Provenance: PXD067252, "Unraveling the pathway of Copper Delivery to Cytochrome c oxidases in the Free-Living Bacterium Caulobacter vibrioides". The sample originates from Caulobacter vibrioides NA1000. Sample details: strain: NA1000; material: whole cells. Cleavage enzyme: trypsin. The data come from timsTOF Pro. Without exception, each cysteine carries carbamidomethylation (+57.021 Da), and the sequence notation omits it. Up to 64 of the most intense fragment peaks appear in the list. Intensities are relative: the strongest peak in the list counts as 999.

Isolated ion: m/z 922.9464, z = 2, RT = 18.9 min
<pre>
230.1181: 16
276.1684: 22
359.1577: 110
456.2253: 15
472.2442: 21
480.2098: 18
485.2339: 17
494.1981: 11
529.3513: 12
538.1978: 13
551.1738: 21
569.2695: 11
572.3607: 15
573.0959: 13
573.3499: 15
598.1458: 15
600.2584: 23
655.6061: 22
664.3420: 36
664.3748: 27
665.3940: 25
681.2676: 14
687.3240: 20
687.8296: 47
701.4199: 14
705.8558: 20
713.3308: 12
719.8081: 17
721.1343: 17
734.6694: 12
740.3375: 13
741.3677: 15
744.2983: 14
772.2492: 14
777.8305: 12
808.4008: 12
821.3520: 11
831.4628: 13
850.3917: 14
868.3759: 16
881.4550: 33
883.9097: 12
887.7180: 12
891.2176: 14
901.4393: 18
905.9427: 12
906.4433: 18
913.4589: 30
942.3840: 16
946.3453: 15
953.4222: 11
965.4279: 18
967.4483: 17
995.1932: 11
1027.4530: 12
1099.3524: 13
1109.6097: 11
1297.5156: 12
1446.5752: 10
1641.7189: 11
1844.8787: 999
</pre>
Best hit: TQEIPSGHDPSKYETR, 0.90
Calculated monoisotopic mass: 1843.8701 Da; Cleavages seen: 6 of 15; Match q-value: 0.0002; Observed mass: 1843.878 Da; Stretches of unproven order: T1-Q2, P5-H8, P10-E14, T15-R16
Interpreted peaks:
- b2, 230.1181
- y2, 276.1684
- b3, 359.1577
- b4, 472.2442
- y12 2+, 687.3240
- y14 2+, 808.4008
- b8, 850.3917
- b9, 965.4279
- precursor, 1844.8787